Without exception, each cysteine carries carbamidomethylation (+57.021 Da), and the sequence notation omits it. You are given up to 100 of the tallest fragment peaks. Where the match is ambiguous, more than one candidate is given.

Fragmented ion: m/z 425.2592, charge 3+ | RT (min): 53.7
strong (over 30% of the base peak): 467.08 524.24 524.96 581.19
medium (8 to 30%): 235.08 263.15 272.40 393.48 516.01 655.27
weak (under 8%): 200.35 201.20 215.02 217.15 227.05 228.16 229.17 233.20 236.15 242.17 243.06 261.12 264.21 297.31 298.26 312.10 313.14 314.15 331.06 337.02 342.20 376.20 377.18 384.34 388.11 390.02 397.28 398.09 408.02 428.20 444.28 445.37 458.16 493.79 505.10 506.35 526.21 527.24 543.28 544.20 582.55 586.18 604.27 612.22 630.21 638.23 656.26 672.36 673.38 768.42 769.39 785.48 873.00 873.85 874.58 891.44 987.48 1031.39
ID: LLDFIEVLRR (almost certain)
Mods: none; Molecular formula: C59H100N16O15; Calculated mass: 1272.7554 Da; Precursor error: +0.3 ppm; Bond coverage: 7 of 9; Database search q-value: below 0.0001; Species: Bacillus subtilis
Assignments:
y3: 444.28
y4: 543.28
y4 2+: 272.40
y5: 672.36
y6 2+: 393.48
y7 2+: 467.08
y8 2+: 524.24
y9 2+: 581.19
b2: 227.05
b3: 342.20
y2-H2O: 313.14
y5-NH3: 655.27
y6-NH3: 768.42
y4 M+1: 544.20
y5-NH3 M+1: 656.26
y5 M+1: 673.38
y6-NH3 M+1: 769.39

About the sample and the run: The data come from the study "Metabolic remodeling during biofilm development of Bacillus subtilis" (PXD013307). This one is from Bacillus subtilis subsp. subtilis NCIB 3610 = ATCC 6051 = DSM 10. Enzymatic digestion was performed using trypsin. Fragmentation mode: HCD. Expect fragment mass errors of up to 0.5 m/z.